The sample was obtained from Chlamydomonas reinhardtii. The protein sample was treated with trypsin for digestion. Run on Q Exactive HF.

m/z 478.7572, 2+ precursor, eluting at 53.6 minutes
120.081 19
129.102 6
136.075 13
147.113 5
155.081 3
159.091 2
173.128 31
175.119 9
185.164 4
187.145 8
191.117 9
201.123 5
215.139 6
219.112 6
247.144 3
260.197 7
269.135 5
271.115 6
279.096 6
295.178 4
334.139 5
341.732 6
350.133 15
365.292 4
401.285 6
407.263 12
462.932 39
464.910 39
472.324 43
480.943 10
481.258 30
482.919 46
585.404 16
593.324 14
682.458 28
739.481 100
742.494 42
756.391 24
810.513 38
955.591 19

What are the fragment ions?
| m/z | ion |
|---|---|
| 120.081 | immonium F |
| 129.102 | y1-H2O+ |
| 136.075 | immonium Y |
| 147.113 | y1+ |
| 173.128 | a2+ |
| 201.123 | b2+ |
| 260.197 | y2+ |
| 407.263 | y3+ |
| 593.324 | y5+ |
| 756.391 | y6+ |

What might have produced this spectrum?
SLYDAFLK
Estimated confidence: secure, 99%
Probable second peptide in the scan: FAGPIAILR (2+, m/z 479.30): y1+ 175.119, b2+ 219.112, y3+ 401.285, y4+ 472.324, y5+ 585.404, y6+ 682.458, y7+ 739.481, y8+ 810.513